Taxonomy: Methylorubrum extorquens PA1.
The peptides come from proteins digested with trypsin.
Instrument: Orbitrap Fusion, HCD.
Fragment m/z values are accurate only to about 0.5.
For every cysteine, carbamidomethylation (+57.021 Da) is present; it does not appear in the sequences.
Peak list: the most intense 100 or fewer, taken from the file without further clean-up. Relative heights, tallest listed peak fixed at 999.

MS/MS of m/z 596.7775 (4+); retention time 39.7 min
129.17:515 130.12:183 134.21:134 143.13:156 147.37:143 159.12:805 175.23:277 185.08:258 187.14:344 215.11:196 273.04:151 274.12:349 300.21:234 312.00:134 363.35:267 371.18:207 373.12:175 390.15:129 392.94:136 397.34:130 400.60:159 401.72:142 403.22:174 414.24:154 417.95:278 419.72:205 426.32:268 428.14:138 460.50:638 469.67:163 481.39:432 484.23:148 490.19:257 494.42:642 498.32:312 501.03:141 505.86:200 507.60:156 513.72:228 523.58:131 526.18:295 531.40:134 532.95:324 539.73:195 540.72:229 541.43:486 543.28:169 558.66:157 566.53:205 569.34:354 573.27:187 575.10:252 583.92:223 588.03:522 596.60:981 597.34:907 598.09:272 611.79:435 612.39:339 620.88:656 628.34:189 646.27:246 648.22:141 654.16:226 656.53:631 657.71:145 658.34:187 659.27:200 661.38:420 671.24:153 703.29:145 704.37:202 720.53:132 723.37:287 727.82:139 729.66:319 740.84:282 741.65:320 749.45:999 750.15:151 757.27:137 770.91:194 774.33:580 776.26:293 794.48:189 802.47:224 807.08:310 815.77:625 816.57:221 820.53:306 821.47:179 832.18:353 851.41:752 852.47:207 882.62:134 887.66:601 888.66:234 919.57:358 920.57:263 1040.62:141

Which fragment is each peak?
175.23: y1 +R, 498.32: y4 +AHD, 569.34: y5 +A, 794.48: y7 +PQ, 851.41: y8 +G, 540.72: y10++ +TQ, 620.88: y11++ +C, 656.53: y12++ +A, 749.45: y13++ +W, 414.24: b4, 774.33: b7 +ACE, 703.29: b12++, 159.12: immonium W, 852.47: y8 13C

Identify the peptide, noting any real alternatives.
IKDGACEIWACTQGPQAAHDR
Confidence: very strong, 99%
Other possibilities: none found

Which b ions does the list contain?
b4, b7 and b12.

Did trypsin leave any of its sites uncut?
Cleavage was missed after K2, for a total of 1.

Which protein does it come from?
Xanthine dehydrogenase family protein molybdopterin-binding subunit (KEC54_26000, A0AAX3WDQ1), residues 391 to 411 (not unique: other genes encoding it, 2).